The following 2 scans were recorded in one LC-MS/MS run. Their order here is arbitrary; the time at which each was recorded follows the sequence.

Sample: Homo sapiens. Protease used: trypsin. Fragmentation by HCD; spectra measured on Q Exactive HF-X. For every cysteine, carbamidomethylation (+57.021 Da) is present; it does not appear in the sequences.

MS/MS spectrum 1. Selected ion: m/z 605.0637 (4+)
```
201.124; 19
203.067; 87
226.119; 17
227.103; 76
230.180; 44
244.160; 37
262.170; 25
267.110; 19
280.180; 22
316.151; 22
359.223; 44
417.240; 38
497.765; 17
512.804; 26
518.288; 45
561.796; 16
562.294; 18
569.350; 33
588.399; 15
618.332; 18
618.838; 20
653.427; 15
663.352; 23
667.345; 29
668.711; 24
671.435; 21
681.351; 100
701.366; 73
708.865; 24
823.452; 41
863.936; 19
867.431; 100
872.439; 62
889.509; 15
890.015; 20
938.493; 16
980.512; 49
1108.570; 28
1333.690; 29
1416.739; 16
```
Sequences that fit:
1. SDIPEK(+4.03)PK(+4.03)T(+79.97)PQQLWYTHEK(+4.03) - very strong, 99%
Annotation: 203.067 b2, 226.119 int PQ, 227.103 int PE, 230.180 int K(+4.03)P, 262.170 y2-H2O, 267.110 int HE, 280.180 y2, 316.151 b3, 359.223 int PEK(+4.03), 417.240 y3, 518.288 y4, 588.399 int PEK(+4.03)PK(+4.03), 667.345 y10++, 681.351 y5, 701.366 y16+++, 708.865 y11-H3PO4++, 823.452 y13-H3PO4++, 867.431 y6, 872.439 y13++, 889.509 y14-H3PO4++, 890.015 y14-H3PO4++ 13C, 938.493 y14++, 980.512 y7, 1108.570 y8, 1333.690 y10
Recorded at 55.6 min

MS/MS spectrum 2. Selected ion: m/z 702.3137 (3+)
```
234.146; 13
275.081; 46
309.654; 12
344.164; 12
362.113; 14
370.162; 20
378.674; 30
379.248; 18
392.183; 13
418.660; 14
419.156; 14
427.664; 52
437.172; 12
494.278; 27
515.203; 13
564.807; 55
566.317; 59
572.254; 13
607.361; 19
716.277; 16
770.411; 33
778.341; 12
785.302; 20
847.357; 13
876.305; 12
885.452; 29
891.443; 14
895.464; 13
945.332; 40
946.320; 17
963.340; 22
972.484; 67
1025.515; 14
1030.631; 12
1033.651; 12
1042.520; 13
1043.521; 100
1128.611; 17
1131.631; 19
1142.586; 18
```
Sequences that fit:
1. S(+79.97)PHISNCSVASDYLDLDK(+4.03) - strong, 85%
2. SPHIS(+79.97)NCSVASDYLDLDK(+4.03) - very weak, 15%
Annotation (first sequence): 275.081 int NC, 309.654 b6-H3PO4++, 362.113 int SNC, 379.248 y3, 392.183 int DYL, 494.278 y4, 515.203 b4, 607.361 y5, 716.277 b6, 876.305 b7, 885.452 y7, 945.332 b8-H2O, 946.320 b8-NH3, 963.340 b8, 972.484 y8, 1025.515 y9-H2O, 1043.521 y9, 1142.586 y10
Recorded at 81.4 min